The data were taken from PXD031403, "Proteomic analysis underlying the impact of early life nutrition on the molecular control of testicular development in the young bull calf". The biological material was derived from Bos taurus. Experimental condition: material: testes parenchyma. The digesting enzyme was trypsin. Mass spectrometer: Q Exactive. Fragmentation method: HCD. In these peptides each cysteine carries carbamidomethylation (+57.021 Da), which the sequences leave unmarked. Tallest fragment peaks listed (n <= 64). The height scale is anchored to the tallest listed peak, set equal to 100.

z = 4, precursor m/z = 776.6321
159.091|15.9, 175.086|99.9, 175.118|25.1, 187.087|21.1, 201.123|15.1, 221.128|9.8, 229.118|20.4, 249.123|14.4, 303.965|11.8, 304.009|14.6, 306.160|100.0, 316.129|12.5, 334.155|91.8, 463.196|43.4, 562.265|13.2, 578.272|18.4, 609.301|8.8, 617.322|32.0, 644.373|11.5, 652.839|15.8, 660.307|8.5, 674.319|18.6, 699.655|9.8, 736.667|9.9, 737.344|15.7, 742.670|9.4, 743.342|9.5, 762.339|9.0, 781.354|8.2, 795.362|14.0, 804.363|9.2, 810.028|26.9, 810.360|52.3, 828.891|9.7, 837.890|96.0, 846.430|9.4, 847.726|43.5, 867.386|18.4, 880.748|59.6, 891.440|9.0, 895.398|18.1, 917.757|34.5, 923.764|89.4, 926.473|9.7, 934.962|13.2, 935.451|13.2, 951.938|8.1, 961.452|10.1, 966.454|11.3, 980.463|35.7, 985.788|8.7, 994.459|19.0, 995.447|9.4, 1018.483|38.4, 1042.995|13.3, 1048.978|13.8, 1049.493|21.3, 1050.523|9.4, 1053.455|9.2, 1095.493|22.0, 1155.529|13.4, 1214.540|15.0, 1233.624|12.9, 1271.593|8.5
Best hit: LHDEEIQELQAQIQEQHVQIDMDVSK
Confidence: long shot, 25%
Precursor neutral mass: 3102.499 Da
Peak labels:
ion	m/z
y5-NH3	562.265
b10-H2O 2+	609.301
b6	737.344
y16 2+	934.962
y8	935.451
a8	966.454
b8	994.459